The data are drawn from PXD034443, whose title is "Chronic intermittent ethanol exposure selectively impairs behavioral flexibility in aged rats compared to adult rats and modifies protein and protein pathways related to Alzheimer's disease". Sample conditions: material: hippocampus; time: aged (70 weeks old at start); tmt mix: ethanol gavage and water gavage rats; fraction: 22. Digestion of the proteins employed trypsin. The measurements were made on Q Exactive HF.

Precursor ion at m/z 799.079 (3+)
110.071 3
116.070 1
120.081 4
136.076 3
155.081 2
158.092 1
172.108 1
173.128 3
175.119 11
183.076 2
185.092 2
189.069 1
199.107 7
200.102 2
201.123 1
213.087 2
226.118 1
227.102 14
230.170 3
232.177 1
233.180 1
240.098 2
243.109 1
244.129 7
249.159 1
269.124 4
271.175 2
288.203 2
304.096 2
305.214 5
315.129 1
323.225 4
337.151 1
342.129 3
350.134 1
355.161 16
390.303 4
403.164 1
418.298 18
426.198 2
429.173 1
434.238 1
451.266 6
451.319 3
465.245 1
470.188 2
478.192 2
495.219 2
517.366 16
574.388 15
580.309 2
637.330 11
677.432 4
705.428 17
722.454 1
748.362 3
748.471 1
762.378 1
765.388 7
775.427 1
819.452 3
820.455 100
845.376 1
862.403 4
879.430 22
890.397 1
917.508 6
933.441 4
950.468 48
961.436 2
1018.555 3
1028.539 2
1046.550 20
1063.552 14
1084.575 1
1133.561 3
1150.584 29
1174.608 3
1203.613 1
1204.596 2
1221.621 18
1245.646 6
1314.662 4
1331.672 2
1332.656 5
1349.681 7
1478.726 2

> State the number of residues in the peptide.
It has 19 residues.

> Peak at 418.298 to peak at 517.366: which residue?
It works out to 99.068, which fits valine (V) (residue mass 99.068).

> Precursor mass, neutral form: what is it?
2394.215 Da, the result of (m/z minus 1.00728) times 3.

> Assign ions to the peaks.
m/z 136.08: immonium Y
m/z 158.09: y1-17
m/z 172.11: int QA-28
m/z 173.13: int SI-28
m/z 175.12: y1
m/z 185.09: int DP-28
m/z 189.07: int GM
m/z 199.11: int PE-28
m/z 200.10: int QA
m/z 201.12: int SI
m/z 213.09: int DP
m/z 227.10: int PE
m/z 243.11: int NQ
m/z 271.18: y2-17
m/z 288.20: y2
m/z 304.10: int GMD
m/z 305.21: cleaved tag
m/z 315.13: int QGE
m/z 337.15: int PEQ-18
m/z 342.13: int DPE
m/z 350.13: int GEY
m/z 355.16: int PEQ
m/z 390.30: a1
m/z 403.16: int VGMD
m/z 418.30: b1
m/z 426.20: int PEQA
m/z 429.17: int NQGE
m/z 434.24: y3-17
m/z 451.27: y3
m/z 470.19: int DPEQ
m/z 478.19: int QGEY
m/z 517.37: b2
m/z 574.39: b3
m/z 580.31: y4
m/z 637.33: y5
m/z 677.43: a4
m/z 705.43: b4
m/z 748.36: y6-17
m/z 765.39: y6
m/z 820.46: b5
m/z 862.40: y7-17
m/z 879.43: y7
m/z 917.51: b6
m/z 933.44: y8-17
m/z 950.47: y8
m/z 1018.56: a7
m/z 1028.54: b7-18
m/z 1046.55: b7
m/z 1063.55: y9
m/z 1133.56: y10-17
m/z 1150.58: y10
m/z 1174.61: b8
m/z 1203.61: y11-18
m/z 1204.60: y11-17
m/z 1221.62: y11
m/z 1245.65: b9
m/z 1314.66: b10-18
m/z 1331.67: y12-18
m/z 1349.68: y12
m/z 1478.73: y13

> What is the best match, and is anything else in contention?
(tmtpro)-LVGMDPEQASIANQGEYIR (99%)